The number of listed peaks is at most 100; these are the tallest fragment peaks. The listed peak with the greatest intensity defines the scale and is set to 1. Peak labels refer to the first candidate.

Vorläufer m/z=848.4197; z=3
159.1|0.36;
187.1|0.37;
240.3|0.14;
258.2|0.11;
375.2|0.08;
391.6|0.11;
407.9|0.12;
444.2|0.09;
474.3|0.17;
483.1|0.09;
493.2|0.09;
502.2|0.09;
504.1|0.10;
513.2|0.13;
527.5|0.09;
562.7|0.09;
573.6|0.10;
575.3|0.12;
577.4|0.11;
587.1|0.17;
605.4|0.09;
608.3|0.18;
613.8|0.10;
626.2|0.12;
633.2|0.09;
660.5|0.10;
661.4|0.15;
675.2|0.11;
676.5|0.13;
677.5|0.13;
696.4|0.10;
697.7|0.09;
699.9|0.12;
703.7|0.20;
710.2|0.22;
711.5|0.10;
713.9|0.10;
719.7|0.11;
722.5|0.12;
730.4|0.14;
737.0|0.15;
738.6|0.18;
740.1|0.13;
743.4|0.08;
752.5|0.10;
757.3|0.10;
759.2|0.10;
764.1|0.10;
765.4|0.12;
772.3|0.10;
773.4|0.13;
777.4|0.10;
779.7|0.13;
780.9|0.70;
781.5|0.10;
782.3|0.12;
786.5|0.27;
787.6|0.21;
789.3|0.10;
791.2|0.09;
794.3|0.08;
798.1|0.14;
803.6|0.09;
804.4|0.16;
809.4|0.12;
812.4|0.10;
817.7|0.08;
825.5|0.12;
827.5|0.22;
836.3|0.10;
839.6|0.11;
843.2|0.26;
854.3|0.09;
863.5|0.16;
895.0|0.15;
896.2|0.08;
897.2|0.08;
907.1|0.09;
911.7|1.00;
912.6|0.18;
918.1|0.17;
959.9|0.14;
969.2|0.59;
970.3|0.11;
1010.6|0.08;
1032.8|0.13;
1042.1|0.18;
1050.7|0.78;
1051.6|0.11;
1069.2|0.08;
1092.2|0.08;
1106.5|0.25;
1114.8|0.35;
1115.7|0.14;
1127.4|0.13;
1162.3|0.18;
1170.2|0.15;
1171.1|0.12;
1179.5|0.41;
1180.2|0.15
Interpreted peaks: 710.2 y(6); 781.5 y(7); 1010.6 y(9); 719.7 y(12)^2+; 827.5 y(14)^2+; 911.7 y(16)^2+; 969.2 y(17)^2+; 1050.7 y(18)^2+; 1114.8 y(19)^2+; 1179.5 y(20)^2+; 187.1 b(2); 444.2 b(4); 1106.5 b(10); 159.1 immonium W
Best candidate: SVEQYDPATDKWITKAPMTYAK
Est. probability: 0.99
Modifications: none
Elemental formula: C115H175N27O36S
Calculated monoisotopic mass: 2542.2414 Da
Error: -1.6 ppm
Explained intensity: 31%
Bonds covered: 10 of 21
Observed mass: 2542.237 Da
Residues whose order the peaks leave open: S1-V2, P7-A8, T9-D10, K11-I13, T14-K15, P17-K22

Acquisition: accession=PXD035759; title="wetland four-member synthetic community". Sample conditions: organism: Ruminiclostridium cellulolyticum + Desulfovibrio vulgaris + Methanospirillum hungatei + Methanosaeta concilii; strain: H10 + Hildenborough + JF-1 + GP6; material: cells (quad-culture cell pellet); medium: modified VM medium with 10 g/L cellulose. Digestion was done with trypsin. Spectra from LTQ Orbitrap Elite, fragmentation method HCD. MS2 resolution: low (0.5 m/z tolerance).